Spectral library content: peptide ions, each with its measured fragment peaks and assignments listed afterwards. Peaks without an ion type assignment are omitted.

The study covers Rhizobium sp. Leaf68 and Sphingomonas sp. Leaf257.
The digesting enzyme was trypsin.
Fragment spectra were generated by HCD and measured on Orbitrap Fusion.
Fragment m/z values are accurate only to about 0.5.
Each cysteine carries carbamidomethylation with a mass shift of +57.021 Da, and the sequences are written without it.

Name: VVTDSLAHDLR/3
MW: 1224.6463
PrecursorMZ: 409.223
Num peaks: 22
157.1 14 y1-18
171.1 83 a2
175.1 63 y1
199.1 15 b2
288.2 100 y2
306.2 15 y5^2
343.7 39 b7^2
362.9 6 y6^2
403.2 36 y3
406.3 24 y7^2
463.8 9 y8^2
514.3 9 y9^2
540.3 33 y4
541.3 9 y4 isotope
611.4 54 y5
612.3 12 y5 isotope
686.4 73 b7
687.3 9 b7 isotope
724.5 17 y6
811.5 22 y7
812.5 6 y7 isotope
926.6 7 y8
How sure: 99%

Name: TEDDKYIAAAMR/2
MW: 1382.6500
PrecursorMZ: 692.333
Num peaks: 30
175.2 15 y1
203.2 21 a2
231.1 30 b2
306.2 7 y2
346.2 12 b3
359.2 9 y3-18
377.2 9 y3
448.3 21 y4
461.1 19 b4
462.4 20 y8^2
519.4 71 y5
520.3 14 y5 isotope
571.4 7 b5-18
577.4 35 y10^2
589.3 10 b5
632.4 83 y6
633.4 18 y6 isotope
641.8 6 y11^2
683.4 28 p-18^2
734.4 10 b6-18
752.4 22 b6
753.3 4 b6 isotope
795.5 100 y7
796.5 25 y7 isotope
865.4 10 b7
923.5 21 y8
924.5 7 y8 isotope
1038.6 13 y9
1039.6 5 y9 isotope
1153.6 10 y10
How sure: 99%

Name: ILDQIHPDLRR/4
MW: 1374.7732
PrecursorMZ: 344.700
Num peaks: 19
110.2 22 Imm-H
166.1 10 y2^2
175.1 48 y1
199.2 11 a2
222.8 100 y3^2
227.1 7 b2
328.8 33 y5^2
397.4 18 y6^2
427.3 9 y3-17
428.3 2 y3-17 isotope
444.3 13 y3
445.4 4 y3 isotope
518.0 10 y8^2
559.4 3 y4
575.5 13 y9^2
639.4 15 y5-17
640.4 4 y5-17 isotope
656.4 12 y5
657.4 4 y5 isotope
How sure: 99%

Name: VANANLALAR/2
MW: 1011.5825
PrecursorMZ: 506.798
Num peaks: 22
143.1 100 a2
171.1 90 b2
175.1 25 y1
229.1 8 y2-17
246.1 20 y2
257.1 17 a3
285.1 44 b3
328.2 11 a4
341.2 19 y3-18
356.2 19 b4
359.2 70 y3
360.3 17 y3 isotope
430.3 96 y4
431.3 33 y4 isotope
453.2 8 b5-17
543.4 75 y5
544.4 26 y5 isotope
640.4 12 y6-17
657.5 85 y6
728.4 47 y7
842.5 57 y8
913.5 21 y9
How sure: 99%

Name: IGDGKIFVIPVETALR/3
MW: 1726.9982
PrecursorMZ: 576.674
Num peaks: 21
120.1 12 Imm-F
157.1 3 y1-18
175.1 12 y1
359.2 4 y3
393.4 56 y7^2
460.3 17 y4
461.4 3 y4 isotope
471.2 9 b5
584.4 10 b6
589.4 45 y5
590.3 8 y5 isotope
688.4 25 y6
689.4 6 y6 isotope
731.4 11 b7
732.5 3 b7 isotope
785.5 100 y7
786.5 19 y7 isotope
830.5 53 b8
831.5 12 b8 isotope
943.6 15 b9
944.7 4 b9 isotope
How sure: 99%

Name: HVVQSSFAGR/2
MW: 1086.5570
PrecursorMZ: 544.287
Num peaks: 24
175.1 6 y1
209.1 67 a2
237.1 60 b2
303.3 2 y3
308.2 6 a3
318.2 16 b3-18
336.2 8 b3
450.3 2 y4
464.3 3 b4
535.5 10 p-18^2
537.3 4 y5
538.3 2 y5 isotope
624.4 13 y6
625.3 2 y6 isotope
638.4 3 b6
734.4 3 y7-18
735.4 4 y7-17
752.4 25 y7
753.3 5 y7 isotope
834.4 3 y8-17
851.5 100 y8
852.4 22 y8 isotope
950.5 18 y9
951.5 5 y9 isotope
How sure: 95%